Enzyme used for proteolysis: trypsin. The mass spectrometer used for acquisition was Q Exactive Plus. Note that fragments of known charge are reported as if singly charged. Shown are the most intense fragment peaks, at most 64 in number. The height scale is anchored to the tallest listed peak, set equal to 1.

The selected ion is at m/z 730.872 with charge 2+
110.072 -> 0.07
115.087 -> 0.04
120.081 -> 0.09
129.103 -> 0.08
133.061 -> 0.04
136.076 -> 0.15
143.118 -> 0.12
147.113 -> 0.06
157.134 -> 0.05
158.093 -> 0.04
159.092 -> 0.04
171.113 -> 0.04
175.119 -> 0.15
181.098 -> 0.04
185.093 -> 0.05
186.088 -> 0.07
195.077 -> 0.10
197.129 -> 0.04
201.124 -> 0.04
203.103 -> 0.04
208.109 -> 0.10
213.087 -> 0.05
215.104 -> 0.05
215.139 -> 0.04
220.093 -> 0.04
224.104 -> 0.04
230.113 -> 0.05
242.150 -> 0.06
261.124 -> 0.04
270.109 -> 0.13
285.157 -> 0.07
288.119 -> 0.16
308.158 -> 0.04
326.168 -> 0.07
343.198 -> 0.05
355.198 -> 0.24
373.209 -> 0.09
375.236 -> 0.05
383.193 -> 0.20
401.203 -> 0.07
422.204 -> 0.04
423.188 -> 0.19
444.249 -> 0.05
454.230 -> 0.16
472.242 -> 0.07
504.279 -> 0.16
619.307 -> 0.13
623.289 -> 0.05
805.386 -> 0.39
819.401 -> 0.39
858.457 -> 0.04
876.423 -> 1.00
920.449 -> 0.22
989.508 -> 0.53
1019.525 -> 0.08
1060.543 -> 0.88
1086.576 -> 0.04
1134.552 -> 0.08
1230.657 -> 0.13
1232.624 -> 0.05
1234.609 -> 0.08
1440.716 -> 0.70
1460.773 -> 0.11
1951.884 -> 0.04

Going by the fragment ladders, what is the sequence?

Precursor: m/z 730.872; charge: 2+; neutral mass: 1459.729 Da.

y ladder, starting at 19.018 for water plus a proton, read from the C-terminus:
y1 175.119: +156.101 = R
y3 375.236: +200.117 = maybe L/I + S, or T + V; order not shown
y4 504.279: +129.043 = E
y5 619.307: +115.028 = D
y6 805.386: +186.079 = W
y7 876.423: +71.037 = A
y8 989.508: +113.085 = L/I
y9 1060.543: +71.035 = A
y11 1230.657: +170.114 = maybe A + V, or G + L/I; order not shown
MH+ exceeds the last y ion by 230.08, corresponding to maybe E + T; order not shown

b fragments, read from the N-terminus, starting with one proton (1.007):
b 288.119: +287.112 = maybe T + W; order not shown
b 401.203: +113.084 = L/I
b 472.242: +71.039 = A

The complement of y 1230.657 lies 57.03 from b 288.119: G

These singly charged ions give only part of the sequence: {230.08}GLALAWDE{200.117}R. L stands for leucine or isoleucine, which have the same mass.

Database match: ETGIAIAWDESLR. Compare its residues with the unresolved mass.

Gap 230.08 -> ET (230.090)
Gap 200.117 -> SL (200.116)
The peptide's calculated mass is 1459.731 Da.

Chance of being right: 99%
Assigned peaks: {"y1": 175.119, "y3": 375.236, "y4": 504.279, "y5": 619.307, "y6": 805.386, "y7": 876.423, "y8": 989.508, "y9": 1060.543, "y11": 1230.657, "b3": 288.119, "b4": 401.203, "b5": 472.242, "y1-NH3": 158.093, "b2-H2O": 213.087, "b3-H2O": 270.109, "b4-H2O": 383.193, "b5-H2O": 454.230, "a2": 203.103, "a4": 373.209, "a5": 444.249, "GI-CO internal": 143.118, "GI internal": 171.113, "SL internal": 201.124, "GIA internal": 242.150, "TGIA internal": 343.198, "immonium W": 159.092}